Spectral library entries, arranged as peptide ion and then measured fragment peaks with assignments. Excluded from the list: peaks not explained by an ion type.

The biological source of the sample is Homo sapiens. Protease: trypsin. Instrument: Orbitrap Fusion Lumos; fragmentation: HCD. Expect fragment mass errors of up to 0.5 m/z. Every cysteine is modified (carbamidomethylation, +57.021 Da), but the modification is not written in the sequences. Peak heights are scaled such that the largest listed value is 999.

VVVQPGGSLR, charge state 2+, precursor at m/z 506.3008
- 586.31;999 = y(6)
- 813.34;407 = y(8)
- 714.30;227 = y(7)
- 697.22;96 = y(7)-NH3
- 348.73;89 = y(7)-H2O^2
- 587.37;75 = y(6) iso1
- 293.65;69 = y(6)^2
- 298.18;61 = b(3)
- 489.19;58 = y(5)
- 569.29;32 = y(6)-NH3
- 426.05;28 = b(4)
- 796.26;28 = y(8)-NH3
- 490.02;25 = y(5) iso1
- 912.56;25 = y(9)
- 568.15;23 = y(6)-H2O
- 432.29;21 = y(4)
- 814.24;20 = y(8) iso1
Estimated confidence: 99%